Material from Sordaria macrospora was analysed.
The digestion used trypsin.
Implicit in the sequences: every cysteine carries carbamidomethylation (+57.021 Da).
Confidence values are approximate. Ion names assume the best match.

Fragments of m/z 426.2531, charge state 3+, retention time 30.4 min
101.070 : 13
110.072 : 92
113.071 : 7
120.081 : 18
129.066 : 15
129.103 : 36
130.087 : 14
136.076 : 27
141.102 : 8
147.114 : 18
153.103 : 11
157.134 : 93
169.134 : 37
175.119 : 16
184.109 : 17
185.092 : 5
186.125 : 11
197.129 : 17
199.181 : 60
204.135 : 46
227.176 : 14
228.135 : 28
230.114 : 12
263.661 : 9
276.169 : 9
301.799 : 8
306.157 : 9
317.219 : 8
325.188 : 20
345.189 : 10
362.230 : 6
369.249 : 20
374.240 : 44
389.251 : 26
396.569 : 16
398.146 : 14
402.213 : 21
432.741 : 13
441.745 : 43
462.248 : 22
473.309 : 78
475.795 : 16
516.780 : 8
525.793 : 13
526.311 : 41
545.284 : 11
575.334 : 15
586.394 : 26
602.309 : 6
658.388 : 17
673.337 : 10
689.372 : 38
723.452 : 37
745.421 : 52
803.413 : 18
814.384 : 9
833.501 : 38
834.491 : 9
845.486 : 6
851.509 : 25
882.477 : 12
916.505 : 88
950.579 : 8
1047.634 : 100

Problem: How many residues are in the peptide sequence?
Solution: Length: 13 residues.

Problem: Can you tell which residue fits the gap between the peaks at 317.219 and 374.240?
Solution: The match is glycine (G): gap 57.021, residue mass 57.021.

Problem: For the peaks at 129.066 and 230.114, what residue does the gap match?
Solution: Gap of 101.048 observed, consistent with residue mass 101.048 for threonine (T).

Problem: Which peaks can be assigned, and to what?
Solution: a2 101.07 | imm(H) 110.07 | b2 129.07 | y1-H2O 129.10 | y1-NH3 130.09 | y1 147.11 | y2-H2O 186.13 | y2 204.14 | internal GLG 228.14 | b3 230.11 | y3 317.22 | internal PVQ 325.19 | y7++ 362.23 | y4 374.24 | internal PVQH 462.25 | y5 473.31 | y9++ 475.80 | internal PVQHI 575.33 | y6 586.39 | b7-H2O 673.34 | y7 723.45 | y8-NH3 834.49 | y8 851.51 | y9 950.58 | y10 1047.63

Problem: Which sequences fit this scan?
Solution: AGTPVQHIVGLGK (prob. 0.90)

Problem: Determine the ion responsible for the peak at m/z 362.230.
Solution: The ion at m/z 362.230 is y7++, corresponding to the last 7 residues (HIVGLGK), charge 2+.

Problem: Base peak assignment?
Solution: The ion at m/z 1047.634 is y10, corresponding to the last 10 residues (PVQHIVGLGK), charge 1+.